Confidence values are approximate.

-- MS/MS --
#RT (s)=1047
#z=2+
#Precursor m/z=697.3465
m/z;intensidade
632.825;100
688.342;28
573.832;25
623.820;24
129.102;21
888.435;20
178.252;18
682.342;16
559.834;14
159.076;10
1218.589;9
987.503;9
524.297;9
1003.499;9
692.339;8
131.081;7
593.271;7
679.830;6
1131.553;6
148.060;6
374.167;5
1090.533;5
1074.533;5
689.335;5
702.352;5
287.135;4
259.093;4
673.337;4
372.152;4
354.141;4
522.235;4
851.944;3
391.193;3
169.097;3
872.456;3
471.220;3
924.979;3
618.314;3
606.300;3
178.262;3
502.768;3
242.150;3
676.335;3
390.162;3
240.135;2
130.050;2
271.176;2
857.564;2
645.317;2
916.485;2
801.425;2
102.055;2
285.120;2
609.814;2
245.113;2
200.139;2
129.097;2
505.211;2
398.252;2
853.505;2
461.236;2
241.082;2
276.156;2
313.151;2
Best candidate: SASGSVGRVAMSRE (0.99)
Modifications: none; Formula: C54H96N20O21S; Calculated mass: 1392.6780 Da; Bond coverage: 8 of 13; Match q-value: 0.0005; Protein: Multiple myeloma tumor-associated protein 2 (MMTAG2, Q9BU76); Residues: 123-136; Precursor neutral mass: 1392.678 Da; Termini: one end was not made by the enzyme; Residues the ladder does not order: S1-A2, S3-S5, V6-R8
Annotated peaks: 102.055 = Imm-E, 130.050 = y1-18, 131.081 = a2, 148.060 = y1, 159.076 = b2, 285.120 = b4-18, 287.135 = y2-17, 372.152 = b5-18, 374.167 = y3-17, 390.162 = b5, 391.193 = y3, 471.220 = b6-18, 502.768 = y9^2+, 505.211 = y4-17, 522.235 = y4, 593.271 = y5, 618.314 = y12^2+, 623.820 = b13^2+, 645.317 = y13-17^2+, 688.342 = prec-18^2+, 692.339 = y6, 702.352 = b8, 801.425 = b9, 872.456 = b10, 888.435 = y8-17, 987.503 = y9-17, 1003.499 = b11, 1074.533 = y10-17, 1090.533 = b12, 1131.553 = y11-17, 1218.589 = y12-17

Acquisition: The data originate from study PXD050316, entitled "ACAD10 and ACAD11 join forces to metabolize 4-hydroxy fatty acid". Source species: Homo sapiens. Sample details: material: cell lysate affinity pull-down; extract: anti-HA pull-down. The digestion used Glu-C. Fragment spectra were generated by HCD and measured on Orbitrap Fusion Lumos.